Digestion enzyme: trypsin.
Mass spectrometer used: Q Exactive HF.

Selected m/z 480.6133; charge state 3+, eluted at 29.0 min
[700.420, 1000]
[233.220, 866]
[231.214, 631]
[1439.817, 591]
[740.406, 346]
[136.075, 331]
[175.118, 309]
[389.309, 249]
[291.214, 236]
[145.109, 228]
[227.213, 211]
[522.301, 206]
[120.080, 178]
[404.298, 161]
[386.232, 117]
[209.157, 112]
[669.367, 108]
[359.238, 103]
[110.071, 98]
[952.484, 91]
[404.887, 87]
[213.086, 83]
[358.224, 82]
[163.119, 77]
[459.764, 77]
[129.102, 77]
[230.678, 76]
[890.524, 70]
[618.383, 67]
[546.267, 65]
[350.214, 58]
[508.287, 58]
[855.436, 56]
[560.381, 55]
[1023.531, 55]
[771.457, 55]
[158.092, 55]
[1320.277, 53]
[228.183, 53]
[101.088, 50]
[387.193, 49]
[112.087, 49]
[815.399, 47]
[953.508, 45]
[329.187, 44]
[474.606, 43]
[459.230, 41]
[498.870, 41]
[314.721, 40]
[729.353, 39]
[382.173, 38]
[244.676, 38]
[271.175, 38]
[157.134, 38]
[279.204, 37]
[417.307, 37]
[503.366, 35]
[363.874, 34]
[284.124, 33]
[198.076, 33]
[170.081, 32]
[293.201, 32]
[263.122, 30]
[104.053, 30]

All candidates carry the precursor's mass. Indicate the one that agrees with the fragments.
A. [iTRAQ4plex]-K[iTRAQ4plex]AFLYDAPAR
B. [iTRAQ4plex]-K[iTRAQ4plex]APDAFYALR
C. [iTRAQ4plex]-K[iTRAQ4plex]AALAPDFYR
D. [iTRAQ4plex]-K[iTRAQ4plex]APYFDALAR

B fits best. b and y ions matched in the spectrum: 6 for A, 16 for B, 6 for C and 9 for D.

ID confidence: firm, 99%
Peak annotations: 175.12 = y1 +R; 359.24 = y3 +AL; 522.30 = y4 +Y; 669.37 = y5 +F; 740.41 = y6 +A; 855.44 = y7 +D; 952.48 = y8 +P; 1023.53 = y9 +A; 417.31 = b1 +[iTRAQ4plex]-K[iTRAQ4plex]; 209.16 = b1^2+; 244.68 = b2^2+ +A; 293.20 = b3^2+ +P; 700.42 = b4 +D; 771.46 = b5 +A; 386.23 = b5^2+; 459.76 = b6^2+ +F; 158.09 = y1-17; 271.18 = y2-17; 389.31 = a1; 474.61 = precursor-18^3+; 1439.82 = precursor; 213.09 = PD internal; 284.12 = APD internal; 382.17 = AFY internal; 112.09 = Imm-R-17; 120.08 = Imm-F; 136.08 = Imm-Y; 145.11 = whole tag